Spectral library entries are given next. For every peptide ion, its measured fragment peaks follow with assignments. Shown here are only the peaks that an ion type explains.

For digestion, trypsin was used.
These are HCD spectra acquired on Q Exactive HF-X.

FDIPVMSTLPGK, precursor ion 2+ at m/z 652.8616
120.083 (359) = Imm-F
129.104 (126) = y1-H2O
130.088 (50) = y1-NH3
147.115 (127) = y1
169.136 (358) = PV-CO internal
197.131 (311) = PV internal
201.127 (99) = DI-CO internal
204.138 (82) = y2
215.142 (73) = TL internal
229.122 (55) = DI internal
235.111 (271) = a2
263.106 (922) = b2
283.180 (38) = y3-H2O
301.191 (779) = y3
328.171 (95) = PVM internal
348.198 (42) = a3
376.193 (86) = b3
414.277 (90) = y4
415.206 (88) = PVMS internal
465.267 (655) = y9^2+
515.329 (74) = y5
516.254 (92) = PVMST internal
521.811 (83) = y10^2+
602.359 (186) = y6
629.342 (217) = PVMSTL internal
733.402 (447) = y7
832.471 (174) = y8
929.526 (1000) = y9
Estimated probability: 99%

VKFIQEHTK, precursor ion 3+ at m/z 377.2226
101.073 (168) = Imm-Q
110.073 (126) = Imm-H
120.083 (265) = Imm-F
129.104 (1000) = y1-H2O
130.088 (73) = y1-NH3
147.116 (80) = y1
248.164 (58) = y2
313.155 (61) = y5-NH3^2+
443.234 (78) = y7-NH3^2+
451.748 (79) = y7^2+
514.273 (55) = y4
515.796 (82) = y8^2+
624.322 (51) = y5-H2O
625.305 (138) = y5-NH3
642.329 (160) = y5
755.416 (112) = y6
902.487 (75) = y7
Estimated probability: 99%